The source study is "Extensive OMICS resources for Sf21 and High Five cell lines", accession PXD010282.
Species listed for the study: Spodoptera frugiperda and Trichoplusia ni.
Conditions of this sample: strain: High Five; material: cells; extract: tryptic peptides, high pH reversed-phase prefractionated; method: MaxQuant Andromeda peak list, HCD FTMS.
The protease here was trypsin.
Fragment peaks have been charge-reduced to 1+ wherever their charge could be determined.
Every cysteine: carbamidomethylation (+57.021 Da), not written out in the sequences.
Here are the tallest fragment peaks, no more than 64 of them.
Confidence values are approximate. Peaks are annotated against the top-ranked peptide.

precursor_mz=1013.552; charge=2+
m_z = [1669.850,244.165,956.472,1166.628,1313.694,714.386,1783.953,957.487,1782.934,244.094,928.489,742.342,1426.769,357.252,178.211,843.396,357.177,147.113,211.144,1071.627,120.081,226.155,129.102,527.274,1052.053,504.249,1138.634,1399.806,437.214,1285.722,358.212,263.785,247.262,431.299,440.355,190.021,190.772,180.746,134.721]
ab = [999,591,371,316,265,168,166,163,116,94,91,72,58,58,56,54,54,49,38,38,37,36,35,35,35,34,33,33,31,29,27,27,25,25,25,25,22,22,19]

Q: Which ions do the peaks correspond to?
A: 1669.850 is b16, 244.165 is y2, 956.472 is b10, 1166.628 is b12, 1313.694 is b13, 714.386 is int PIFLQD, 1782.934 is b17, 244.094 is int QD, 928.489 is y17++, 742.342 is b8, 1426.769 is b14, 357.252 is y3, 843.396 is b9, 357.177 is b4, 147.113 is y1, 211.144 is int IP, 120.081 is immonium F, 226.155 is y2-H2O, 129.102 is y1-H2O, 527.274 is b11++, 504.249 is int FLQD, 1399.806 is y12, 358.212 is int PIF

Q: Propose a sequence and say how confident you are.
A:
#1 AVADGRGDTIPIFLQDIPK (very high, 99%)

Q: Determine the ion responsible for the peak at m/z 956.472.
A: Ion: b10. m/z: 956.472. Corresponds to the first 10 residues (AVADGRGDTI), charge 1+.

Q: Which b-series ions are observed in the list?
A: b4, b8, b9, b10, b11, b12, b13, b14, b16 and b17.

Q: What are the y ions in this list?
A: y1, y2, y3, y12 and y17.

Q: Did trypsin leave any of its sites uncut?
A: Number missed: 1, directly after R6.